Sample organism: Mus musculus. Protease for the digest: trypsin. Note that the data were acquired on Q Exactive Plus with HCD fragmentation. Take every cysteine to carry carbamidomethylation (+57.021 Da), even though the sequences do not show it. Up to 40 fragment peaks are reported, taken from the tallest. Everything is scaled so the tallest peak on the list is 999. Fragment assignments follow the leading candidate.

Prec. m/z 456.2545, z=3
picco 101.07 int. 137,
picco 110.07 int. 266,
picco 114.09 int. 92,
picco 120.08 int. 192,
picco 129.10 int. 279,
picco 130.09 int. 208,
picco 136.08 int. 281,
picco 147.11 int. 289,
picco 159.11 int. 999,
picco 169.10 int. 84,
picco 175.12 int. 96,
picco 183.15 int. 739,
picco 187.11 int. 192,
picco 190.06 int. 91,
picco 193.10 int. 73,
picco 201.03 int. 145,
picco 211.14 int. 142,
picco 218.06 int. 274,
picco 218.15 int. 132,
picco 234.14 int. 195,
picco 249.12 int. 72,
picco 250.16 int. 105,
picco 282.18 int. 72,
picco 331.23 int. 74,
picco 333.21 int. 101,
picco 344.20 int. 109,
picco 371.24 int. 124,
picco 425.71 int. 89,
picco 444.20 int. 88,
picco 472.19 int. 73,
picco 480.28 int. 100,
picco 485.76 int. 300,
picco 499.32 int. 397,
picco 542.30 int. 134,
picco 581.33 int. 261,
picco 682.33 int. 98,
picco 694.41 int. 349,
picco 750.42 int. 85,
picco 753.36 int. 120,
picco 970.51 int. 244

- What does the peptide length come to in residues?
  It contains 13 residues.

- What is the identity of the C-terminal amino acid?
  Lysine (K).

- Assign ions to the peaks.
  [(147.11, "y1"), (218.15, "y2"), (331.23, "y3"), (499.32, "y5"), (250.16, "y5++"), (750.42, "y7"), (970.51, "y9"), (485.76, "y9++"), (542.30, "y10++"), (187.11, "b2"), (129.10, "y1-H2O"), (130.09, "y1-NH3"), (169.10, "b2-H2O"), (425.71, "b8-H2O++"), (159.11, "a2"), (183.15, "PI-CO internal"), (211.14, "PI internal"), (282.18, "PAL internal"), (472.19, "GYNH internal"), (682.33, "PIGYNH internal"), (110.07, "imm(H)"), (136.08, "imm(Y)")]

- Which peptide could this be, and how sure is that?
    SVPIGYNHPALAK - firm

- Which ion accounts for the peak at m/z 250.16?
  The peak at m/z 250.16 is y5++: the last 5 residues (PALAK), charge 2+.

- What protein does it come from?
  4-aminobutyrate aminotransferase, mitochondrial (Abat, P61922), residues 102 to 114.